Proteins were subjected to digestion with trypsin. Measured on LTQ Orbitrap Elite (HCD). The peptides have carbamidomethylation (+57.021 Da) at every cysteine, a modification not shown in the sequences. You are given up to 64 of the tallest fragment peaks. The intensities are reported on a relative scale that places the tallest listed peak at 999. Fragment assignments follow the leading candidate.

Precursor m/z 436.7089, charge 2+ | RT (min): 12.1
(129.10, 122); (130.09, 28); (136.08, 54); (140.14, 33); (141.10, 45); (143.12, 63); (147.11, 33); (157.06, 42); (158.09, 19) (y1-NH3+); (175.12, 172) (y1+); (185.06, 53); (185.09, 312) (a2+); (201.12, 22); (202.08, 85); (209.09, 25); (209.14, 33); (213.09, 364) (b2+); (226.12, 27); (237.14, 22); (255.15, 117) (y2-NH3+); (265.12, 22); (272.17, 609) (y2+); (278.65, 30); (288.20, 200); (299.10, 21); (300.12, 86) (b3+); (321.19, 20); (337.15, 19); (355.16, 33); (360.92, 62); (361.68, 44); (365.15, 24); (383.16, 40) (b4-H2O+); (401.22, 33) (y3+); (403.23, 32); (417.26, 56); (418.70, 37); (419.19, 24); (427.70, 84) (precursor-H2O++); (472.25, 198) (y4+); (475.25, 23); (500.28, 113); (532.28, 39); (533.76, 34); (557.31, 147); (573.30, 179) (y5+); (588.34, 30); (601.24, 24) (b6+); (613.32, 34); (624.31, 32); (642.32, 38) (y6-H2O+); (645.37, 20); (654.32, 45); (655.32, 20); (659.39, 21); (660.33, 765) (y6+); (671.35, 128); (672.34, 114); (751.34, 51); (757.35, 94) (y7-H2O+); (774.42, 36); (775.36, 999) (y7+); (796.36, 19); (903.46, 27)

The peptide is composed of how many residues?
The peptide has 8 residues.

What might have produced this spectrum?
PDSTAEPR
Assignment confidence: 99%
Other possibilities: none close

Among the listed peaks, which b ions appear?
b2, b3 and b6.